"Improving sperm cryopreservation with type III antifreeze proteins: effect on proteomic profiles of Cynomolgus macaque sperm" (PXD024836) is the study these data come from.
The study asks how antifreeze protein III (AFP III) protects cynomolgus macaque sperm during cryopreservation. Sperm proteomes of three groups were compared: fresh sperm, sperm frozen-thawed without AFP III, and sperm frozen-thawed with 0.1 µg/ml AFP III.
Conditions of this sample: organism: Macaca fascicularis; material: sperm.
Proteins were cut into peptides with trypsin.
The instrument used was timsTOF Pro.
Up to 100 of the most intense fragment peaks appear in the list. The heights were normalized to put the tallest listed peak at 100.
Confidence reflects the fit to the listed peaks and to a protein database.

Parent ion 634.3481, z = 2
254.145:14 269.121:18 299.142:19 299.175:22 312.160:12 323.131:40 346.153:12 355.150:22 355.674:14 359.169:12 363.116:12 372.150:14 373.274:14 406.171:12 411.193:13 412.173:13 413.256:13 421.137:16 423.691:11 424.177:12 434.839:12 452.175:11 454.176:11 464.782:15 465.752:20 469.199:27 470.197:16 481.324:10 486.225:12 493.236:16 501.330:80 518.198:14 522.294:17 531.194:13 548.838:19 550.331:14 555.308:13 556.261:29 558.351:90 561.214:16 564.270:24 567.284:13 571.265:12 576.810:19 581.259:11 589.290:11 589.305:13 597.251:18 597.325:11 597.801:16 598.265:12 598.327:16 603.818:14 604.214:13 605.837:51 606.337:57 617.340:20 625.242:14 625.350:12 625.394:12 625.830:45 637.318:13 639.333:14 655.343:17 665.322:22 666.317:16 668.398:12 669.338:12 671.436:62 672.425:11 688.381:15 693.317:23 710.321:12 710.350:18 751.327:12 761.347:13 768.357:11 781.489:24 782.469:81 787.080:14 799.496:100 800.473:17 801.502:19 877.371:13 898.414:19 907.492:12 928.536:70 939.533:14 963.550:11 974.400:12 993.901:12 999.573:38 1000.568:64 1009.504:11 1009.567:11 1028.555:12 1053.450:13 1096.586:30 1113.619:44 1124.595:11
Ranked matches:
* GPNAEQLGQLLK, probability 99%
Modified residues: none
Error: -9.1 ppm
Bond coverage: 9 of 11
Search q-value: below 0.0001
Order not fixed by the main ion series: L10-K12
Annotation: 269.121 -> b3+; 323.131 -> b4-NH3+; 373.274 -> y3+; 452.175 -> b5-NH3+; 464.782 -> y8++; 469.199 -> b5+; 501.330 -> y4+; 558.351 -> y5+; 597.251 -> b6+; 597.325 -> y11-NH3++; 605.837 -> y11++; 606.337 -> y11++ isotope; 625.350 -> parent-H2O++; 625.830 -> parent-NH3++; 671.436 -> y6+; 693.317 -> b7-NH3+; 710.350 -> b7+; 782.469 -> y7-NH3+; 799.496 -> y7+; 928.536 -> y8+; 999.573 -> y9+; 1096.586 -> y10-NH3+; 1113.619 -> y10+